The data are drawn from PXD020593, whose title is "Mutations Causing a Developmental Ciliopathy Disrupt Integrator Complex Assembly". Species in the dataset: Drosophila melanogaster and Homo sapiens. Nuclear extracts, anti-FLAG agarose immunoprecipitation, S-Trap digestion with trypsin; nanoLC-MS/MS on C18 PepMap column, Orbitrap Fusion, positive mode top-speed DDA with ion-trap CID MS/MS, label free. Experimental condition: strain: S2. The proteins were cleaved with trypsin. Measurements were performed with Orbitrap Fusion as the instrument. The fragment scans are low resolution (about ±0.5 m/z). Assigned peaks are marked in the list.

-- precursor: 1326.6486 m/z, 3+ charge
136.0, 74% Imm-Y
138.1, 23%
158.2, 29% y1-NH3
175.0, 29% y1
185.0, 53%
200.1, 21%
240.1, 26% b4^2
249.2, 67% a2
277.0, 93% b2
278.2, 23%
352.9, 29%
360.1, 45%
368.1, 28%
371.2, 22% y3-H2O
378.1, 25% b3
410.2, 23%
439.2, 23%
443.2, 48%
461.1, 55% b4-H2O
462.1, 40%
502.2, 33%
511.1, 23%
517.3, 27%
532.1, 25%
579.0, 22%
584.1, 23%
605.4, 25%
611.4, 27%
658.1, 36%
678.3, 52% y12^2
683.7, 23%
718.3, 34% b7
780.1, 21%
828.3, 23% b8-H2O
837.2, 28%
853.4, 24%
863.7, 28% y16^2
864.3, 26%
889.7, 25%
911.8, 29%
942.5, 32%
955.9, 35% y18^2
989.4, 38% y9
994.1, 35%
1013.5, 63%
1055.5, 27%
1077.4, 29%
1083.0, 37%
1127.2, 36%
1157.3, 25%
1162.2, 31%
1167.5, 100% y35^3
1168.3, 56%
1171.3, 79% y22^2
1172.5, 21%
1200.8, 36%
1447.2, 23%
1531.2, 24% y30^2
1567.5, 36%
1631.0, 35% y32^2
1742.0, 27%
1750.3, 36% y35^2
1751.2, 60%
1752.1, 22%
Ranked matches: {"YLTTPAAQAAVYAASSASSQQAISNAVNDHGPNNFATIR": 0.90}
Modifications: none | Calculated monoisotopic mass: 3976.9304 Da | Share of listed intensity explained: 40% | Bond coverage: 11 of 38 | Neutral mass: 3976.924 Da